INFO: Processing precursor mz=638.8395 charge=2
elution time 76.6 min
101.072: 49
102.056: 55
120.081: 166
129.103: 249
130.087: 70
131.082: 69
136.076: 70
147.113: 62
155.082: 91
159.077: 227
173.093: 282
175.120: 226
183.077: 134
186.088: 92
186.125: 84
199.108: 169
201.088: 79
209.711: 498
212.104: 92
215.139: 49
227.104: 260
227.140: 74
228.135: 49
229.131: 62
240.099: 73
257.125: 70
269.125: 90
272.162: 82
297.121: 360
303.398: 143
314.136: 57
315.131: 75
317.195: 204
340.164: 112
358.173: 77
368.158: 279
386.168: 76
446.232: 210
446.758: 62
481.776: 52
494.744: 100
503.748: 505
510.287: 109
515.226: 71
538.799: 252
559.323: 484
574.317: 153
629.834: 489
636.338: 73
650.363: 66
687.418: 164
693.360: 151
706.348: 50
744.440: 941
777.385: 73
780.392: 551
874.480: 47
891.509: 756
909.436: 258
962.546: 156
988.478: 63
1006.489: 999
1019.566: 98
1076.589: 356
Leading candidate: EAGGAFGKLEAAR, high, 99%
Formula: C55H89N17O18
Calculated monoisotopic mass: 1275.6571 Da
Precursor error: +5.7 ppm
Precursor neutral mass: 1275.664 Da
Marked peaks:
  175.120 y1+
  317.195 y3+
  559.323 y5+
  687.418 y6+
  744.440 y7+
  891.509 y8+
  962.546 y9+
  481.776 y9++
  1019.566 y10+
  510.287 y10++
  1076.589 y11+
  538.799 y11++
  574.317 y12++
  201.088 b2+
  315.131 b4+
  386.168 b5+
  229.131 y2-NH3+
  874.480 y8-NH3+
  183.077 b2-H2O+
  240.099 b3-H2O+
  297.121 b4-H2O+
  368.158 b5-H2O+
  515.226 b6-H2O+
  102.056 a1+
  173.093 a2+
  358.173 a5+
  629.834 precursor-H2O++
  186.088 internal AGG
  186.125 internal GK
  257.125 internal AGGA
  120.081 F immonium

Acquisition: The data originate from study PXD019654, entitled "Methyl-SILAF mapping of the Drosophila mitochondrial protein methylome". Source organism: Drosophila melanogaster. The sample was digested using trypsin. Fragmentation = HCD.